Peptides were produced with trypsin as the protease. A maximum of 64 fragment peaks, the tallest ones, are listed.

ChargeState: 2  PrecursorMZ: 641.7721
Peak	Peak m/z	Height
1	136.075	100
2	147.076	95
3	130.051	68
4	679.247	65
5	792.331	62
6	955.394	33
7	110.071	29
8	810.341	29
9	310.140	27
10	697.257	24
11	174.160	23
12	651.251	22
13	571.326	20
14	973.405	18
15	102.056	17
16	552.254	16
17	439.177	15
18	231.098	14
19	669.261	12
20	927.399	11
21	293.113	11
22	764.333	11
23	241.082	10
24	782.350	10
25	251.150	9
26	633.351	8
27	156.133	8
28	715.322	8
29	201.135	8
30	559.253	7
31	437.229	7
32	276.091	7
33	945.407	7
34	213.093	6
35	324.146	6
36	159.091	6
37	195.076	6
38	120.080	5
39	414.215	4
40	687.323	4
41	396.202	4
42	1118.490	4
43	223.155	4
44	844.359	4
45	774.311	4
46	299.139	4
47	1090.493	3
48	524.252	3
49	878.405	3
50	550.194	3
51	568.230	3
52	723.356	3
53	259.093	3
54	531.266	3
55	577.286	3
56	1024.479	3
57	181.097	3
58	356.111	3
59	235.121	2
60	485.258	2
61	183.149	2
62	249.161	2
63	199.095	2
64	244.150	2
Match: EEDWHLYYQ
Conf.: tentative
Other possibilities: EEDWHIYYQ, tentative
Annotation for the first candidate: 102.056 -> a1, 110.071 -> imm. H, 130.051 -> y1-NH3, 136.075 -> imm. Y, 147.076 -> y1, 159.091 -> imm. W, 223.155 -> internal HL-CO, 231.098 -> a2, 241.082 -> b2-H2O, 251.150 -> internal HL, 259.093 -> b2, 293.113 -> y2-NH3, 310.140 -> y2, 324.146 -> internal WH, 356.111 -> b3-H2O, 414.215 -> internal HLY, 437.229 -> internal WHL, 552.254 -> internal DWHL, 669.261 -> a5, 679.247 -> b5-H2O, 697.257 -> b5, 782.350 -> a6, 792.331 -> b6-H2O, 810.341 -> b6, 945.407 -> a7, 955.394 -> b7-H2O, 973.405 -> b7